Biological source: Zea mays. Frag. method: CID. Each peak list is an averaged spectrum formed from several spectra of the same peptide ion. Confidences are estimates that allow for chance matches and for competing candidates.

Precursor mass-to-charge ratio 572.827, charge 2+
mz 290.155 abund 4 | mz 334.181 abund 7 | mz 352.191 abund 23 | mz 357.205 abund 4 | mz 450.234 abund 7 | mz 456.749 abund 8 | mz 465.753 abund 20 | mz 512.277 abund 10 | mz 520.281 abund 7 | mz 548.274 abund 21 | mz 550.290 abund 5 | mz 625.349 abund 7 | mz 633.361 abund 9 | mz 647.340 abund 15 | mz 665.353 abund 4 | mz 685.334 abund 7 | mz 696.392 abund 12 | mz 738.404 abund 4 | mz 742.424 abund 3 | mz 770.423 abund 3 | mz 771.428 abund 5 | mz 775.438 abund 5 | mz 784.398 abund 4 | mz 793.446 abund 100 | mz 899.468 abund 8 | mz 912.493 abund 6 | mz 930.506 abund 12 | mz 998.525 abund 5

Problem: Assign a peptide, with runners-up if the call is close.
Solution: TIHPALHEVK - 99%

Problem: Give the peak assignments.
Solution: {"334.18": "b3-H2O", "352.19": "b3", "357.21": "y3-H2O", "450.23": "b8^2", "456.75": "y8-H2O^2", "465.75": "y8^2", "512.28": "y4", "520.28": "b5", "548.27": "int. PALHE", "625.35": "y5", "633.36": "b6", "647.34": "int. PALHEV", "696.39": "y6", "742.42": "a7", "770.42": "b7", "775.44": "y7-H2O", "793.45": "y7", "899.47": "b8", "912.49": "y8-H2O", "930.51": "y8", "998.53": "b9"}

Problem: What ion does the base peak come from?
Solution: That's y7 at m/z 793.446, in other words the last 7 residues (PALHEVK), charge 1+.